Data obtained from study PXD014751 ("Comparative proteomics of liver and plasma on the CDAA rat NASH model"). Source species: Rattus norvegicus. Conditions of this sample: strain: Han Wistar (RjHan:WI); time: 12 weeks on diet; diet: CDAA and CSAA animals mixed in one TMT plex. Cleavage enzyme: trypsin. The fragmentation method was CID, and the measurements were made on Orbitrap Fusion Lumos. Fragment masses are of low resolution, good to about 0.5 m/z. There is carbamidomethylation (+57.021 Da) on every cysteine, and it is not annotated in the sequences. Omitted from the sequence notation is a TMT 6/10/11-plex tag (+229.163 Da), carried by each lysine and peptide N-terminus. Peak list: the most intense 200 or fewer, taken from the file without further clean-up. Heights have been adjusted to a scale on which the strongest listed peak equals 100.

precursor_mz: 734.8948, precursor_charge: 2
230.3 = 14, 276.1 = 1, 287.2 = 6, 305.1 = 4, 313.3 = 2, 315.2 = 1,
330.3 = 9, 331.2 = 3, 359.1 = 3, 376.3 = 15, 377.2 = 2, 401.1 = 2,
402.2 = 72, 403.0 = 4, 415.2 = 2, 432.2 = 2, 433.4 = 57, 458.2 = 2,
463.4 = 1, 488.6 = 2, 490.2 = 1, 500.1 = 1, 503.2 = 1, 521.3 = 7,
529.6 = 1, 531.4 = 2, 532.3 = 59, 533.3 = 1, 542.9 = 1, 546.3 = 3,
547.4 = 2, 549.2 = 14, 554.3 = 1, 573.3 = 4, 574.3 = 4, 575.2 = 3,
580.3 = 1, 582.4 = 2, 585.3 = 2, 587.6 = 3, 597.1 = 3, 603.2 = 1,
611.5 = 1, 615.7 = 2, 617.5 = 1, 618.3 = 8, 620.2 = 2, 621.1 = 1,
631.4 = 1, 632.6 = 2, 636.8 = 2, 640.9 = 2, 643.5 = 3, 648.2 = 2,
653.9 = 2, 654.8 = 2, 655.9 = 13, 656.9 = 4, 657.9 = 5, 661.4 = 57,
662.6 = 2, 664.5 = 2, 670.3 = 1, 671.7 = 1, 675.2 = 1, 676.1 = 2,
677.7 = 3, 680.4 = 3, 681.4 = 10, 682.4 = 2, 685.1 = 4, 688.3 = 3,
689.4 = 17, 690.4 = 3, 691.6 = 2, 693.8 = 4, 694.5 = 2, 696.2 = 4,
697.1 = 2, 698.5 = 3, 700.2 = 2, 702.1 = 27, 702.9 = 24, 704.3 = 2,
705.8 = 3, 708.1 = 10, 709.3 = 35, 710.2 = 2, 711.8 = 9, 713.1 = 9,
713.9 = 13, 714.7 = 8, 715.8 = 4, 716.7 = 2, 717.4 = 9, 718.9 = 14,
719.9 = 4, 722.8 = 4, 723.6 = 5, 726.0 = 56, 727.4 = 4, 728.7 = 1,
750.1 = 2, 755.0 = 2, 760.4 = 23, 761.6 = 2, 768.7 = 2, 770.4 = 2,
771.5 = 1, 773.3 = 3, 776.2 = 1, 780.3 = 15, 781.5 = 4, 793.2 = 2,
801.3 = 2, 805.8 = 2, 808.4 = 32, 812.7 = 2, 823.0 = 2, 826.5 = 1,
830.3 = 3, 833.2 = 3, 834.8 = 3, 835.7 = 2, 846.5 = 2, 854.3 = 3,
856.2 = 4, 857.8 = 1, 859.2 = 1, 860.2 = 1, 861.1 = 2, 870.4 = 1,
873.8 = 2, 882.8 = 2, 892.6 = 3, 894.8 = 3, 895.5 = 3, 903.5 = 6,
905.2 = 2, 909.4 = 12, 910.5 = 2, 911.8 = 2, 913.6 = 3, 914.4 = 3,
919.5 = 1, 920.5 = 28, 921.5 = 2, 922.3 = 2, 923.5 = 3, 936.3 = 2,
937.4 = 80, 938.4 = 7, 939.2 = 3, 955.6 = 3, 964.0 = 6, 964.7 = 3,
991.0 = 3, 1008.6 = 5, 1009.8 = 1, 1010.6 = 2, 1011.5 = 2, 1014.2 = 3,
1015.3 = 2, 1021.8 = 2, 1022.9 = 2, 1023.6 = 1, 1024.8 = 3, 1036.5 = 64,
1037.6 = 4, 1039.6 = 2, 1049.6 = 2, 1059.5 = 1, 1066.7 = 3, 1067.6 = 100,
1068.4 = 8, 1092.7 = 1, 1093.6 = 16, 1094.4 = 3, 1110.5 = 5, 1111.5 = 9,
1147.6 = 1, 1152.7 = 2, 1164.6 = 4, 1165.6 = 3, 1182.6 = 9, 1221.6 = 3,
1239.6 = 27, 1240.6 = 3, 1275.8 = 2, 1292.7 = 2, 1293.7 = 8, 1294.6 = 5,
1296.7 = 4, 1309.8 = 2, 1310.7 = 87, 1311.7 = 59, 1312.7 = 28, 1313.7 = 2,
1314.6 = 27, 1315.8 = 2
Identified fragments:
376.3 → y1 +K
433.4 → y2 +G
532.3 → y3 +V
661.4 → y4 +E
760.4 → y5 +V
920.5 → y6 +C
1067.6 → y7 +F
1182.6 → y8 +D
287.2 → b1 +G
402.2 → b2 +D
549.2 → b3 +F
709.3 → b4 +C
808.4 → b5 +V
937.4 → b6 +E
1036.5 → b7 +V
1093.6 → b8 +G
415.2 → y2-H2O
643.5 → y4-H2O
903.5 → y6-NH3
1164.6 → y8-H2O
521.3 → a3
909.4 → a6
726.0 → p-H2O(2+)
377.2 → y1 isotope
533.3 → y3 isotope
662.6 → y4 isotope
710.2 → b4 isotope
761.6 → y5 isotope
921.5 → y6 isotope
938.4 → b6 isotope
1037.6 → b7 isotope
1068.4 → y7 isotope
1094.4 → b8 isotope
Peptide call: GDFCVEVGK
ID confidence: 99%
Modifications: only the fixed ones
Elemental formula: C59[13C]8H107N13[15N]2O19S
Calculated mass: 1467.7797 Da
Mass error: -3.2 ppm
Explained intensity: 50%
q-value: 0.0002
From protein: Nucleoside diphosphate kinase (Nme3, A6HCY6)
Position in protein: 123-131
Measured neutral mass: 1467.775 Da
Order taken from the database: none